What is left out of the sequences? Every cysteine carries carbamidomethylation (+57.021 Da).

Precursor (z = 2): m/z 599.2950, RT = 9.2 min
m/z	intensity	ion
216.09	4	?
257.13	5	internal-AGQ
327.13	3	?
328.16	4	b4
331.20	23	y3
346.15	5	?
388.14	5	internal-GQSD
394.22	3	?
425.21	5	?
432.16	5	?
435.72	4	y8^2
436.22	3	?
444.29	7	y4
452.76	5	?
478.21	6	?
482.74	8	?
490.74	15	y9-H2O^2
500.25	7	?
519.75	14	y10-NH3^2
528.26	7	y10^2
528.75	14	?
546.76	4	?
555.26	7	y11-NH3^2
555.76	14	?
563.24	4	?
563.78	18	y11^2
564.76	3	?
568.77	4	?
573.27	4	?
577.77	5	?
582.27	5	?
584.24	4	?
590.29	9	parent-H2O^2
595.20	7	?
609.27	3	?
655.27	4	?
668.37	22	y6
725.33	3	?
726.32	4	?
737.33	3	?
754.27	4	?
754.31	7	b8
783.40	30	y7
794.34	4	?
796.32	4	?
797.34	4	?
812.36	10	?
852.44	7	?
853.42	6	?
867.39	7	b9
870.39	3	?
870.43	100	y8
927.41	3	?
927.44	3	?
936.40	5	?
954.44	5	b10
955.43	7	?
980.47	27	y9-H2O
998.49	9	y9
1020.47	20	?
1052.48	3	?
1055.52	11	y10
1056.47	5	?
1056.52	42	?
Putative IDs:
1. AAGQSDSHLSPK [confident]
Mods: none
Molecular formula: C49H80N16O19
Bonds covered: 9 of 11
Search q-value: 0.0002
From protein: TonB-dependent outer membrane channel HutA (hutA, A0A0H3CA06)
Location: 461-472
Organism: Caulobacter vibrioides
Neutral mass: 1196.575 Da
Termini: one end was not made by the enzyme

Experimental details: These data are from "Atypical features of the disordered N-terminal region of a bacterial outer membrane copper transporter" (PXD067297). The origin of the sample is Caulobacter vibrioides NA1000. Sample details: strain: NA1000; medium: PYE. Proteolytic enzyme: trypsin. These spectra were measured on timsTOF Pro.